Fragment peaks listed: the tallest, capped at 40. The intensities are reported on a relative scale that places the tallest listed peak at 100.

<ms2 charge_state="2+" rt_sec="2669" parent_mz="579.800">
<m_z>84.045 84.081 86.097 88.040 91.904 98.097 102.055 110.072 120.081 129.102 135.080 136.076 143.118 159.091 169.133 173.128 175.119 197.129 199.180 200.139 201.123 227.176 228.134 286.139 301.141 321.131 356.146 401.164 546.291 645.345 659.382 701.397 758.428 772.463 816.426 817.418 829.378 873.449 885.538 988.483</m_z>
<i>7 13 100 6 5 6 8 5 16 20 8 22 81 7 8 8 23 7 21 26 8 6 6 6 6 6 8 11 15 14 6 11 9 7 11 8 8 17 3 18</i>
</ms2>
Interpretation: (+57.02)-LDDLVNWAR [highly likely]
Modifications: carbamidomethylation on the N-terminus | Molecular formula: C51H79N15O16 | Theoretical neutral mass: 1157.5829 Da | Bond coverage: 5 of 8 | Source protein: NADH dehydrogenase [ubiquinone] iron-sulfur protein 7, mitochondrial (NDUFS7, O75251) | Position in protein: 67-75 | Species: Homo sapiens | Precursor neutral mass: 1157.585 Da
Peak labels: 86.097 is L/I immonium | 88.040 is D immonium | 143.118 is a(1) | 159.091 is W immonium | 175.119 is y(1) | 286.139 is b(2) | 401.164 is b(3) | 645.345 is y(5) | 758.428 is y(6) | 873.449 is y(7) | 988.483 is y(8)

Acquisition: Origin (species): Homo sapiens. Sample conditions: strain: HEK293T; material: cells; treatment: paclitaxel (mitotic arrest); time: mitosis; medium: DMEM with 10% fetal bovine serum; extract: anti-FLAG immunoprecipitation, in-gel digest. The peptides result from digestion with trypsin. Fragmentation: HCD; instrument: Q Exactive HF.